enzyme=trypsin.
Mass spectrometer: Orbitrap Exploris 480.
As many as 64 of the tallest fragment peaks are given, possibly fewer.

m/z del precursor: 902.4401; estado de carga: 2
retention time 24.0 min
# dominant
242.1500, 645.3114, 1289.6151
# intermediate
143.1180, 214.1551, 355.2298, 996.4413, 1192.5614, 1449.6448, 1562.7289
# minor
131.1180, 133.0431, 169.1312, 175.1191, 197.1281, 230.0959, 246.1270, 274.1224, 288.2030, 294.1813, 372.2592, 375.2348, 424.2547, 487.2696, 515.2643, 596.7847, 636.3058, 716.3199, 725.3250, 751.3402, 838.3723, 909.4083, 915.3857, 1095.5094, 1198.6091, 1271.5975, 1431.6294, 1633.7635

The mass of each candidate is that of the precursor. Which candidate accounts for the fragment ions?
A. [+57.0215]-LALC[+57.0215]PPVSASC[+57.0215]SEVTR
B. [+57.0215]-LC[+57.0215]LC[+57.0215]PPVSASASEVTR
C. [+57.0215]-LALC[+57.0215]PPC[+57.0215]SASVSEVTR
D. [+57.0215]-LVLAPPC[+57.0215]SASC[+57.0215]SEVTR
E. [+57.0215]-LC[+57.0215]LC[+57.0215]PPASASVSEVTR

[+57.0215]-LALC[+57.0215]PPVSASC[+57.0215]SEVTR, choice A. The matched b and y ions number 18 for A, 3 for B, 14 for C, 7 for D and 3 for E.

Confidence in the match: 85%
Explained peaks:
mz,ion
175.1191,y1
375.2348,y3
751.3402,y6
838.3723,y7
909.4083,y8
996.4413,y9
1095.5094,y10
1192.5614,y11
596.7847,y11^2
1289.6151,y12
645.3114,y12^2
1449.6448,y13
725.3250,y13^2
1562.7289,y14
1633.7635,y15
242.1500,b2
355.2298,b3
515.2643,b4
1271.5975,y12-H2O
636.3058,y12-H2O^2
1431.6294,y13-H2O
716.3199,y13-H2O^2
143.1180,a1
214.1551,a2
487.2696,a4
197.1281,internal PV
246.1270,internal LC[+57.0215]-CO
274.1224,internal LC[+57.0215]
294.1813,internal PPV
133.0431,imm. C(cam)